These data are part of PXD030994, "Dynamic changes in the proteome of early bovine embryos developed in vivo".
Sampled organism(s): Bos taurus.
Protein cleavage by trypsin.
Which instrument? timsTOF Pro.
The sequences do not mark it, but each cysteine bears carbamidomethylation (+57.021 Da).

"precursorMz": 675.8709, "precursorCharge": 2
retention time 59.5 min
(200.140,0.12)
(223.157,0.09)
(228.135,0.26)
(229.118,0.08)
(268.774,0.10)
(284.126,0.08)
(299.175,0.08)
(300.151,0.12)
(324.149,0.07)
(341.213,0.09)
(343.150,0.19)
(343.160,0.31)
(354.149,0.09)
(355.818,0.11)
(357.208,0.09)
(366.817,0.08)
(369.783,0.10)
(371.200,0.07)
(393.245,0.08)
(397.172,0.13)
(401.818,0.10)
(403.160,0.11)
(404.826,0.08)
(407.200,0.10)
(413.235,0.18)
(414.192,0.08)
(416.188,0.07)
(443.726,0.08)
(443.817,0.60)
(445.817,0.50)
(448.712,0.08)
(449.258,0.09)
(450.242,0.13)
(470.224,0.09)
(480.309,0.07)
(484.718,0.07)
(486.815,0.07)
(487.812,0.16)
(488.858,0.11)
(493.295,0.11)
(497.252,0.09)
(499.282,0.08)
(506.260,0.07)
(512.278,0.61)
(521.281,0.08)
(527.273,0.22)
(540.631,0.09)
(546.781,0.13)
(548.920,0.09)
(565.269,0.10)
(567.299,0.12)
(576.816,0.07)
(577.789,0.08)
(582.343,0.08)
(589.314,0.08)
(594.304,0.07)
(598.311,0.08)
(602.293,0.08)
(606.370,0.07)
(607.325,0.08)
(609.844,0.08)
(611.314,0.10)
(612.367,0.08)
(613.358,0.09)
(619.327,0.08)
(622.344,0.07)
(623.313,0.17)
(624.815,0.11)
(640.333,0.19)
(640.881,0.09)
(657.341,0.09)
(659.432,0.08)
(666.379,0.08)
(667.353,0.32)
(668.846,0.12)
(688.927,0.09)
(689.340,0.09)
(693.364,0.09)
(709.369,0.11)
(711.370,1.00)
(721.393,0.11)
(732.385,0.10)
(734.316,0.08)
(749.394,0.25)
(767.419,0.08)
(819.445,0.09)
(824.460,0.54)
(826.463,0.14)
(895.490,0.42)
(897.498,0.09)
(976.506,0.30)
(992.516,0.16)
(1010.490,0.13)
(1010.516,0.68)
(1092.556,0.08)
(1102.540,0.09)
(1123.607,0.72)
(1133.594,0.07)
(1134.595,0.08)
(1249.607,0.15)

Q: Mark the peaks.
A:
200.140: a2
228.135: b2
229.118: int. LD
300.151: int. LDA
341.213: b3
343.160: int. NLD
357.208: y3-H2O
413.235: int. LDAL
414.192: int. NLDA
450.242: int. LAQH
497.252: y9-NH3^2+
499.282: a5
512.278: y4
527.273: b5
594.304: b11-NH3^2+
619.327: y11^2+
622.344: b6-H2O
623.313: y5-NH3
640.333: y5
667.353: precursor-NH3^2+
693.364: y6-H2O
711.370: y6
824.460: y7
895.490: y8
976.506: b9
992.516: y9-H2O
1010.516: y9
1123.607: y10

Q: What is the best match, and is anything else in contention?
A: LNLDALAQHLDK
Est. probability: 0.99

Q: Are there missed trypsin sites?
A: No.